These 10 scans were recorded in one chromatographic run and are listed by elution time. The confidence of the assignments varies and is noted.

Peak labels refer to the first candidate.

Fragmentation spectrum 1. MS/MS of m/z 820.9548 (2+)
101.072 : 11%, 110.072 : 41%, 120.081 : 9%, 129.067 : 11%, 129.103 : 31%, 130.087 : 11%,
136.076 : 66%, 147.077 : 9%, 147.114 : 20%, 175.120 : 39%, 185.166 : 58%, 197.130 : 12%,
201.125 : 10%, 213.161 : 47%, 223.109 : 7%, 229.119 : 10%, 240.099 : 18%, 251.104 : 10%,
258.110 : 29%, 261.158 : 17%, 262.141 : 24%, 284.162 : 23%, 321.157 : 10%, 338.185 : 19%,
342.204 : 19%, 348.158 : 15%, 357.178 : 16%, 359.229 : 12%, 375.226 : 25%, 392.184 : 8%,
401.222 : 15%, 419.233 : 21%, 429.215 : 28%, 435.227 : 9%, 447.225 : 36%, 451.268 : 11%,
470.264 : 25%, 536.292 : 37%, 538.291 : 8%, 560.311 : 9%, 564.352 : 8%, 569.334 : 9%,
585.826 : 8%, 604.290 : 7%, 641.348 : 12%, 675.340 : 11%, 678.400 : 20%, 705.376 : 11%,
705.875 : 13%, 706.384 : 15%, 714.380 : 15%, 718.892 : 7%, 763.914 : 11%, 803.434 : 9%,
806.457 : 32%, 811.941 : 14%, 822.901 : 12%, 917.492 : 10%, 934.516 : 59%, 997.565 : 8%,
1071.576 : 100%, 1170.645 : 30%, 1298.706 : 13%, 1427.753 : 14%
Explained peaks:
175.120 y1+
338.185 y2+
451.268 y3+
564.352 y4+
678.400 y5+
806.457 y6+
934.516 y7+
1071.576 y8+
536.292 y8++
1170.645 y9+
585.826 y9++
1298.706 y10+
1427.753 y11+
714.380 y11++
763.914 y12++
213.161 b2+
342.204 b3+
470.264 b4+
569.334 b5+
321.157 y2-NH3+
917.492 y7-NH3+
641.348 y10-NH3++
705.376 y11-H2O++
185.166 a2+
811.941 precursor-NH3++
201.125 internal VE-CO
229.119 internal VE
240.099 internal EQ-H2O
258.110 internal EQ
357.178 internal VEQ
101.072 immonium Q
110.072 immonium H
136.076 immonium Y
705.875 y11-H2O++ 13C
Possible peptides:
1. LVEQVHQQNLIYR via the M+1 peak [99%]
Formula: C73H118N22O21 | Calculated monoisotopic mass: 1638.8842 Da | Backbone bonds with an ion: 12 of 12 | Order not fixed by the main ion series: none

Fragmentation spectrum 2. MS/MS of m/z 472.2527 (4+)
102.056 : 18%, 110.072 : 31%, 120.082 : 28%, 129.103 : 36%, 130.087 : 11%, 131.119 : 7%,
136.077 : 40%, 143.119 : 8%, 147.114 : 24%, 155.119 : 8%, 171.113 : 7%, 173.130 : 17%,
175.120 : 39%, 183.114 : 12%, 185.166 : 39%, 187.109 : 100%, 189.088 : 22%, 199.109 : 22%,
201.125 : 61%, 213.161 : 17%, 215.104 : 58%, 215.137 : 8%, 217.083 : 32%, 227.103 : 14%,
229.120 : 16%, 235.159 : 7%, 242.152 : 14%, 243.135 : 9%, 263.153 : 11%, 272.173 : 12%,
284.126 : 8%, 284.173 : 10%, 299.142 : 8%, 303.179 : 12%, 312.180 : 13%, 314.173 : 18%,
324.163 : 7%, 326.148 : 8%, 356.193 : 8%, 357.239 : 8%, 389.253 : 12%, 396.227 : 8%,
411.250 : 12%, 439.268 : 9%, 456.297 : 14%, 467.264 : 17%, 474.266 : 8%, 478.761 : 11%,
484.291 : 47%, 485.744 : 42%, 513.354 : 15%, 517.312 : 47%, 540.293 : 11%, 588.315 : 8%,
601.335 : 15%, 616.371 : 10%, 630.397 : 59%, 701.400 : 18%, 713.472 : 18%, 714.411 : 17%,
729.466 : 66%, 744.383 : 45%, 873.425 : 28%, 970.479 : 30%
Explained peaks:
175.120 y1+
312.180 y2+
411.250 y3+
540.293 y4+
744.383 y6+
873.425 y7+
970.479 y8+
485.744 y8++
324.163 y8+++
484.291 b5+
396.227 b4-NH3+
467.264 b5-NH3+
456.297 a5+
284.126 internal PEG
356.193 internal IGNA
102.056 immonium E
110.072 immonium H
120.082 immonium F
Possible peptides:
1. KIGNAISETPEGFEVHR via the M+2 peak [90%]
Formula: C82H130N24O27 | Calculated monoisotopic mass: 1882.9537 Da | Backbone bonds with an ion: 8 of 16 | Order not fixed by the main ion series: K1-A5, I6-T9, G12-F13

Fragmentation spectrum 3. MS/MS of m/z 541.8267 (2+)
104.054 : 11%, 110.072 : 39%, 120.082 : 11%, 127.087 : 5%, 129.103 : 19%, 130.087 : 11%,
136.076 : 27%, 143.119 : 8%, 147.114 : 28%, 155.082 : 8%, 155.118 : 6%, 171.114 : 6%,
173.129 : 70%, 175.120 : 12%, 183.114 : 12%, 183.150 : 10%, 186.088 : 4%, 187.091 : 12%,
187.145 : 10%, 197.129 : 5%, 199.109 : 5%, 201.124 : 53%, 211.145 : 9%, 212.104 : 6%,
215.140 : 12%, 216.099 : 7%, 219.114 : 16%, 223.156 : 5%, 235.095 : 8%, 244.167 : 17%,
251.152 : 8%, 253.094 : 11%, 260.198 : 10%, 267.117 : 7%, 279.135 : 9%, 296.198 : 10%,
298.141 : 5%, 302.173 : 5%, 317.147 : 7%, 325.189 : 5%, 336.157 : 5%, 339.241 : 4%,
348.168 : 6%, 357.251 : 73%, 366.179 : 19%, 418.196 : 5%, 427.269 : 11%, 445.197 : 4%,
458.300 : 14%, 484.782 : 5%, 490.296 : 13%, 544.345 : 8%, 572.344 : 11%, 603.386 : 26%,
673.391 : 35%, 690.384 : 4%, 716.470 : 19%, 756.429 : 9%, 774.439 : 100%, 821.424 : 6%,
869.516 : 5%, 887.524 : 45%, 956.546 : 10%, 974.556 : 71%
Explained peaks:
175.120 y1+
490.296 y4+
603.386 y5+
716.470 y6+
427.269 y7++
484.782 y8++
366.179 b3+
348.168 b3-H2O+
201.124 a2+
110.072 immonium H
Possible peptides:
1. IDHLLTLTR via the M+1 peak [95%]
Formula: C48H84N14O14 | Calculated monoisotopic mass: 1080.6291 Da | Backbone bonds with an ion: 6 of 8 | Order not fixed by the main ion series: T6-T8

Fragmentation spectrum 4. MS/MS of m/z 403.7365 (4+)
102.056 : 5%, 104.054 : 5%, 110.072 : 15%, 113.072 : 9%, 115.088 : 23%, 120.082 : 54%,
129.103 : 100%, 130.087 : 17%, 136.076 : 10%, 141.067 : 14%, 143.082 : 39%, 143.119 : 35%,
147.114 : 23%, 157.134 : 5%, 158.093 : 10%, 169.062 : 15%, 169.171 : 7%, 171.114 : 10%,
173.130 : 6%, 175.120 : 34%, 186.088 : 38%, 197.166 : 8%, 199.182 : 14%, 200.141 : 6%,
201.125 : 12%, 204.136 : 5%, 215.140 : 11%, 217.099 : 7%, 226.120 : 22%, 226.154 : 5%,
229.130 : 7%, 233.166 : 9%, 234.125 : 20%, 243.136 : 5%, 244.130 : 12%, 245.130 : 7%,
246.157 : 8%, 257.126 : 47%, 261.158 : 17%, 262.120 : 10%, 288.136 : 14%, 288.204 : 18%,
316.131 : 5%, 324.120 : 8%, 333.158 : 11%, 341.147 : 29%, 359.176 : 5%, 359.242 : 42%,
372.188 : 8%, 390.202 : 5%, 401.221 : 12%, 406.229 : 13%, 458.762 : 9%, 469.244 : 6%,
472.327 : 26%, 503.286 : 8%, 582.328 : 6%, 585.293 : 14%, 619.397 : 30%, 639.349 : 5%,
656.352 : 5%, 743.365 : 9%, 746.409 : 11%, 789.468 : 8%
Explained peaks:
147.114 y1+
261.158 y2+
390.202 y3+
503.286 y4+
746.409 y6+
458.762 y8++
582.328 b5+
129.103 y1-H2O+
130.087 y1-NH3+
244.130 y2-NH3+
372.188 y3-H2O+
102.056 immonium E
Possible peptides:
1. LKPQDLGIDKIENK via the M+1 peak [90%]
Formula: C71H123N19O23 | Calculated monoisotopic mass: 1609.9039 Da | Backbone bonds with an ion: 7 of 13 | Order not fixed by the main ion series: L1-D5, G7-I8, D9-K10

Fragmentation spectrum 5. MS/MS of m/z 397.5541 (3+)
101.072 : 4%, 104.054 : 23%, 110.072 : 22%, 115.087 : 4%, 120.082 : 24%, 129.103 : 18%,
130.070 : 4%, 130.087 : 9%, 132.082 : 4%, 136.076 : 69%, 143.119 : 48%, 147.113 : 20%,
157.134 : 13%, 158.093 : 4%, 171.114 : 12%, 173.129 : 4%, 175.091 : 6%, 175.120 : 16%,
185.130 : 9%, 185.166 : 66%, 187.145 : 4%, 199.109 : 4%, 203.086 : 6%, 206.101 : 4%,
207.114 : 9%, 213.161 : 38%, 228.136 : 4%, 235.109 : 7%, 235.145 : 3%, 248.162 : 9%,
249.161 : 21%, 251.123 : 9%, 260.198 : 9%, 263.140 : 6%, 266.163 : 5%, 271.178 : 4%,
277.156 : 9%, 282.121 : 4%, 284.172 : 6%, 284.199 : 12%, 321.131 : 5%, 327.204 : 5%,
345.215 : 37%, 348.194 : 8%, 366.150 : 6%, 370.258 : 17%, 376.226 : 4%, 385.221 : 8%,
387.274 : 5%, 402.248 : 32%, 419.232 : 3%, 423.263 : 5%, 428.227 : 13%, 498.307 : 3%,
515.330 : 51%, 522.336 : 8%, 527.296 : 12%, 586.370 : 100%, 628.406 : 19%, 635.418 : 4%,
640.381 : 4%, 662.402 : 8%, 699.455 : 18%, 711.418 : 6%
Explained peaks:
147.113 y1+
284.172 y2+
428.227 y4+
527.296 y5+
640.381 y6+
711.418 y7+
203.086 b2+
366.150 b3+
129.103 y1-H2O+
130.087 y1-NH3+
266.163 y2-H2O+
206.101 y4-NH3++
175.091 a2+
282.121 internal GSH
284.199 internal AIV
348.194 internal AYL
419.232 internal AYLA
104.054 immonium M
110.072 immonium H
136.076 immonium Y
Possible peptides:
1. MAYLAIVGSHK via the M+1 peak [98%]
Formula: C54H88N14O14S | Calculated monoisotopic mass: 1188.6325 Da | Backbone bonds with an ion: 8 of 10 | Order not fixed by the main ion series: M1-A2, G8-S9

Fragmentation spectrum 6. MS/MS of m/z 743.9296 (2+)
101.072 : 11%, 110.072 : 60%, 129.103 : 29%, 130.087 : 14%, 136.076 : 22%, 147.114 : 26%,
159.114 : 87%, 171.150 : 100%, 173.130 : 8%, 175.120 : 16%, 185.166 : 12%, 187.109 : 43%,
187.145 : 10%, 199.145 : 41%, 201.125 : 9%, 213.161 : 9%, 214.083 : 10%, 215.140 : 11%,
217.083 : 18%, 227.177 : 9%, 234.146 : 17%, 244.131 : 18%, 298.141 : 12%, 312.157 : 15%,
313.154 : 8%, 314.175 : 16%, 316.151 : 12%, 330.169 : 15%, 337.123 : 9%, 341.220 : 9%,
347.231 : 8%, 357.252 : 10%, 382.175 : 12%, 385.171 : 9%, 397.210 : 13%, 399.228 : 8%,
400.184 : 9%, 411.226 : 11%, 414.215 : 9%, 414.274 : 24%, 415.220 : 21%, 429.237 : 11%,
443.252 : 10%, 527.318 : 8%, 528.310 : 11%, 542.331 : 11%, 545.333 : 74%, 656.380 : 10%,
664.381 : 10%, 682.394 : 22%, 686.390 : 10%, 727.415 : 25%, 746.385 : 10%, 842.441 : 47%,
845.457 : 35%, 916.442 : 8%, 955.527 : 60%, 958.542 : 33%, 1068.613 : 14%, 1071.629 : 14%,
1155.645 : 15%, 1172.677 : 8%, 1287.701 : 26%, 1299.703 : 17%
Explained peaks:
147.114 y1+
234.146 y2+
347.231 y3+
545.333 y5+
682.394 y6+
845.457 y7+
958.542 y8+
1071.629 y9+
1172.677 y10+
1287.701 y11+
199.145 b2+
314.175 b3+
415.220 b4+
528.310 b5+
129.103 y1-H2O+
130.087 y1-NH3+
527.318 y5-H2O+
664.381 y6-H2O+
1155.645 y10-NH3+
397.210 b4-H2O+
171.150 a2+
173.130 internal LS-CO
187.145 internal TL-CO
201.125 internal LS
215.140 internal TL
217.083 internal DT
227.177 internal LI
298.141 internal VDT-H2O
312.157 internal DTL-H2O
316.151 internal VDT
330.169 internal DTL
399.228 internal PTLS
414.215 internal IYH
429.237 internal VDTL
443.252 internal DTLI
110.072 immonium H
136.076 immonium Y
Possible peptides:
1. VVDTLIYHPTLSK via the M+1 peak [90%]
Formula: C69H112N16O20 | Calculated monoisotopic mass: 1484.8239 Da | Backbone bonds with an ion: 10 of 12 | Order not fixed by the main ion series: P9-T10

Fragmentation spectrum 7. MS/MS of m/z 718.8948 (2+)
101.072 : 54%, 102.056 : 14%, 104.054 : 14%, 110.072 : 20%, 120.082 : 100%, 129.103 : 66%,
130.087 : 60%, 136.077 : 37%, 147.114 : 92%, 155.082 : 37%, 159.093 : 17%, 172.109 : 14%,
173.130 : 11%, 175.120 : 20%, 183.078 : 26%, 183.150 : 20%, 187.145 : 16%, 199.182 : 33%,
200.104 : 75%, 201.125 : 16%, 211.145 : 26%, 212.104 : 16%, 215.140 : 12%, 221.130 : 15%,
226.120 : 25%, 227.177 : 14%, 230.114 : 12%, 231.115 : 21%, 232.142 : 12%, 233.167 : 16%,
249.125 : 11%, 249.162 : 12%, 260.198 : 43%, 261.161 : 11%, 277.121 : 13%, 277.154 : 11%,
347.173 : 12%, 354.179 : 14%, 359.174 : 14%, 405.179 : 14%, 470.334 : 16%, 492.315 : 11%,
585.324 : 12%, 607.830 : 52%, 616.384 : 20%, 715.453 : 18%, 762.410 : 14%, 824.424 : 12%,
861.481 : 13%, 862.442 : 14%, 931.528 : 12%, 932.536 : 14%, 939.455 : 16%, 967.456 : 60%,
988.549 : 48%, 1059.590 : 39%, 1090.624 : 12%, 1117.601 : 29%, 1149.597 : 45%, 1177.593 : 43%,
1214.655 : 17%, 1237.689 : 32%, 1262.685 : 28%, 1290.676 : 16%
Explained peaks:
147.114 y1+
260.198 y2+
470.334 y4+
1090.624 y9+
1237.689 y10+
200.104 b2+
347.173 b3+
967.456 b8+
1177.593 b10+
1290.676 b11+
129.103 y1-H2O+
130.087 y1-NH3+
183.078 b2-NH3+
172.109 a2+
939.455 a8+
1149.597 a10+
1262.685 a11+
405.179 internal QFE
101.072 immonium Q
102.056 immonium E
120.082 immonium F
Possible peptides:
1. AQFEQLVEPLIK + a sodium ion in place of a proton (+21.982 Da) (site open) [40%]

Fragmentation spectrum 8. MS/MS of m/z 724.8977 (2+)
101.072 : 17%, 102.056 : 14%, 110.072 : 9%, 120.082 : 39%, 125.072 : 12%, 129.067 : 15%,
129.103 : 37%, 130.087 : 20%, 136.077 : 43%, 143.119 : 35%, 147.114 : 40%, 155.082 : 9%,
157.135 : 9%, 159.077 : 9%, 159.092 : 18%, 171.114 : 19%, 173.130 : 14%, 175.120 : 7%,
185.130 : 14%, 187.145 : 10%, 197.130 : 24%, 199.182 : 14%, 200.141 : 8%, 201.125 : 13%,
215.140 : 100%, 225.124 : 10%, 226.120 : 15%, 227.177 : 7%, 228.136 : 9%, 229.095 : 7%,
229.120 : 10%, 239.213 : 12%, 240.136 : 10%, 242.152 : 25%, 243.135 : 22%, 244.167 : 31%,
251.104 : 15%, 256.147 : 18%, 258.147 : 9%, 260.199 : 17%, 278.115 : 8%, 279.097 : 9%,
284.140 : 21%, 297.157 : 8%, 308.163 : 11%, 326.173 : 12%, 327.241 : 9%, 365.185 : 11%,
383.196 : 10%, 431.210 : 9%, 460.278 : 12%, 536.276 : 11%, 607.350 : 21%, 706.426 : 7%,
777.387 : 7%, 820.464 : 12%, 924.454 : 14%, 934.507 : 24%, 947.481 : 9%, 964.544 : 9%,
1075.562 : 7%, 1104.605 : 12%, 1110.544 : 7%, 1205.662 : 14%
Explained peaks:
147.114 y1+
260.199 y2+
460.278 y4+
607.350 y5+
706.426 y6+
820.464 y7+
934.507 y8+
1104.605 y10+
1205.662 y11+
243.135 b2+
129.103 y1-H2O+
130.087 y1-NH3+
225.124 b2-H2O+
326.173 b3-H2O+
383.196 b4-H2O+
102.056 a1+
215.140 a2+
120.082 immonium F
Possible peptides:
1. EITGLNNVFAELK via the M+1 peak [99%]
Formula: C65H106N16O21 | Calculated monoisotopic mass: 1446.7718 Da | Backbone bonds with an ion: 9 of 12 | Order not fixed by the main ion series: E1-I2, G4-L5, A10-E11

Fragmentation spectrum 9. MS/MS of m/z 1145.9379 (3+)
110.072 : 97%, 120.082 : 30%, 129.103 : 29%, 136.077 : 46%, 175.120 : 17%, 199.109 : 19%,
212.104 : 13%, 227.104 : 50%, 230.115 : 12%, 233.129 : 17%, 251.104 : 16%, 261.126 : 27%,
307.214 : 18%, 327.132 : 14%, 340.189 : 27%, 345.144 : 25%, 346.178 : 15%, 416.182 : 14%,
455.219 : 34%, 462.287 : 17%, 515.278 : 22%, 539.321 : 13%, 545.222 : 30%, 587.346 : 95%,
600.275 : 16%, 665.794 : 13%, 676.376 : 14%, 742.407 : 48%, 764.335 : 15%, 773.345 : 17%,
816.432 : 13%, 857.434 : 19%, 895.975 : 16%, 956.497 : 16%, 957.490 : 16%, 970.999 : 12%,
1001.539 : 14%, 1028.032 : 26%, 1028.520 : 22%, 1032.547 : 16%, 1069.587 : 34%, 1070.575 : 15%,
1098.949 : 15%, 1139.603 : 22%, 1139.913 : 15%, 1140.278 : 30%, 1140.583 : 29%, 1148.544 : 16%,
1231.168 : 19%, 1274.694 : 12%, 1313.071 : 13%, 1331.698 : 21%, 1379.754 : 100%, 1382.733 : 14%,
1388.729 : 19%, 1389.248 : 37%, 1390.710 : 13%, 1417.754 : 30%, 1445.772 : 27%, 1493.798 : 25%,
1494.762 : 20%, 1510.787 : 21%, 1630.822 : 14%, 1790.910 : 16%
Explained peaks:
175.120 y1+
515.278 y4+
742.407 y6+
857.434 y7+
956.497 y8+
1069.587 y9+
1379.754 y12+
1493.798 y13+
1630.822 y14+
1231.168 y22++
1274.694 y23++
1331.698 y24++
1388.729 y25++
230.115 b3+
345.144 b4+
416.182 b5+
545.222 b6+
970.999 b19++
1028.032 b20++
212.104 b3-H2O+
327.132 b4-H2O+
1139.603 precursor-NH3+++
110.072 immonium H
Possible peptides:
1. AASDAELNNSPIHLLTGVHNPNVLVDQVGPWR via the M+2 peak [75%]
2. AASDAELN(deam)NSPIHLLTGVHNPNVLVDQVGPWR via the M+1 peak [10%]
3. AASDAELNNSPIHLLTGVHN(deam)PNVLVDQVGPWR via the M+1 peak [5%]
4. AASDAELNN(deam)SPIHLLTGVHNPNVLVDQVGPWR via the M+1 peak [5%]
Either deamidation, or the instrument picked a heavier isotope.

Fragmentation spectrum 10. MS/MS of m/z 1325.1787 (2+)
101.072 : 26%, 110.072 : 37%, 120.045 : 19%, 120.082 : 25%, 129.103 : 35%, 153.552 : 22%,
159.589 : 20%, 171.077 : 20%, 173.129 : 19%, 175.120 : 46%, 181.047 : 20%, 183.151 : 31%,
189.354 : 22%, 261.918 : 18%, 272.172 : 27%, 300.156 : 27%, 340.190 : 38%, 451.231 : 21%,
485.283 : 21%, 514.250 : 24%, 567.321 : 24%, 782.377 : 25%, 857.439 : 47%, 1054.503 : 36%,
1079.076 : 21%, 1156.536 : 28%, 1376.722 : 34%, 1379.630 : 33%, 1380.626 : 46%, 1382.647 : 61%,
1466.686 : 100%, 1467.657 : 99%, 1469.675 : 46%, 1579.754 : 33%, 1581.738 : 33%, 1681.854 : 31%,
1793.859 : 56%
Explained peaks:
175.120 y1+
272.172 y2+
485.283 y5+
1379.630 y13+
1466.686 y14+
1579.754 y15+
1793.859 y17+
514.250 b5+
1681.854 b16+
120.082 immonium F
1380.626 y13+ 13C
Possible peptides:
1. SSPIELNITLISPNDSGYFNAAAPR via the M+2 peak [60%]
2. SSPIELNITLISPNDSGYFN(deam)AAAPR via the M+1 peak [25%]
Either deamidation, or the instrument picked a heavier isotope.

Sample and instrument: Species: Candida albicans. Recorded for this sample: material: isolated mitochondria; extract: FASP trypsin digest. Digestion protease: trypsin. Run on LTQ Orbitrap Elite, fragmented with HCD.